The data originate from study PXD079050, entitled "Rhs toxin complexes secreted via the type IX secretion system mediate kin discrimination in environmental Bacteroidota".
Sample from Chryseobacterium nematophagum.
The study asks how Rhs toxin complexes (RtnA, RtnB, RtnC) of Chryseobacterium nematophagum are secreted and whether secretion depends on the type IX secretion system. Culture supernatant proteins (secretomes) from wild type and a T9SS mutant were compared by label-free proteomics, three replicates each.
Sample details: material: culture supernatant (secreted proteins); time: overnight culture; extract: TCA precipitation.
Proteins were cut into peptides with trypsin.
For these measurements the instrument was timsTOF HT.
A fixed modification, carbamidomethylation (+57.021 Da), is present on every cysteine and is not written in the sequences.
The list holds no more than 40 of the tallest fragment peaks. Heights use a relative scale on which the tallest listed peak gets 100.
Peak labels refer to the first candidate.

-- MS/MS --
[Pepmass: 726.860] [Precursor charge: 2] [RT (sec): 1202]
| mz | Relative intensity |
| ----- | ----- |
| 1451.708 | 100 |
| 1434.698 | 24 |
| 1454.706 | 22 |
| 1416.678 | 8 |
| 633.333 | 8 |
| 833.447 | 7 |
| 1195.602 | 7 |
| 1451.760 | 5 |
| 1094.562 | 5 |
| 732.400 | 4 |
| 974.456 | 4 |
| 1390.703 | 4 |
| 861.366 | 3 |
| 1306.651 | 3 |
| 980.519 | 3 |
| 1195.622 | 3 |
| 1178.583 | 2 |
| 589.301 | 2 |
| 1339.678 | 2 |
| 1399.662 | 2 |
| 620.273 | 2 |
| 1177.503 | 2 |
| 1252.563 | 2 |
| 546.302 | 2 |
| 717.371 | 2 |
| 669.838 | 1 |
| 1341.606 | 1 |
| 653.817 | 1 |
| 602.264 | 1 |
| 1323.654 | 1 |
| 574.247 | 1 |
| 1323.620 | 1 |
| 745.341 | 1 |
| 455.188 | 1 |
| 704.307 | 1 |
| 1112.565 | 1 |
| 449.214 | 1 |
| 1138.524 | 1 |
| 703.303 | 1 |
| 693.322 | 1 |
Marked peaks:
ion	m/z
b4-H2O	455.188
y4	546.302
y10-H2O++	589.301
b5-H2O	602.264
b5	620.273
y5	633.333
y11-NH3++	653.817
b6-H2O	703.303
y6	732.400
y7	833.447
y8	980.519
y9	1094.562
y10-NH3	1178.583
y10	1195.602
y11-NH3	1306.651
y11	1323.654
Peptide: EQTNFTVSKNER
Confidence: 99%
Chemical formula: C60H97N19O23
Matched intensity: 21%
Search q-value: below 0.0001
Neutral mass: 1451.705 Da
Order taken from the database: K9-R12